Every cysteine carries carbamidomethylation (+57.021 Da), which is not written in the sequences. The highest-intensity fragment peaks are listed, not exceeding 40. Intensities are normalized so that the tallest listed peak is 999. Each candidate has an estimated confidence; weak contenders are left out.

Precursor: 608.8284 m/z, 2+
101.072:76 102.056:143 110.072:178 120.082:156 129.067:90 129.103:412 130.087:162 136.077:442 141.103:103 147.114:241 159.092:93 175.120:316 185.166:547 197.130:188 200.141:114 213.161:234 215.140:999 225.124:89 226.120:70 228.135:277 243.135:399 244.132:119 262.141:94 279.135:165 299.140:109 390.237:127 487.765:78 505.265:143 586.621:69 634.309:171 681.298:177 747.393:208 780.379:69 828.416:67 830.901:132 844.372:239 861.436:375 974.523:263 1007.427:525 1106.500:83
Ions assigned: 147.114 [y1 +K] | 262.141 [y2 +D] | 390.237 [y3 +K] | 505.265 [y4 +D] | 634.309 [y5 +E] | 747.393 [y6 +L] | 861.436 [y7 +N] | 974.523 [y8 +I] | 487.765 [y8²⁺] | 243.135 [b2 +EI] | 129.103 [y1-H2O] | 130.087 [y1-NH3] | 244.132 [y2-H2O] | 225.124 [b2-H2O] | 102.056 [a1] | 215.140 [a2] | 200.141 [internal IN-CO] | 228.135 [internal IN]
Likeliest peptide: EIINLEDKDK [near certain, 99%]
Intensity explained: 52%
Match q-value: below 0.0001
Organism: Candida albicans

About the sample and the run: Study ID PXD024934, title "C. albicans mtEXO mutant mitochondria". Organism of origin: Candida albicans. Experimental condition: material: isolated mitochondria; extract: FASP trypsin digest. Protease: trypsin. Acquired on LTQ Orbitrap Elite with HCD.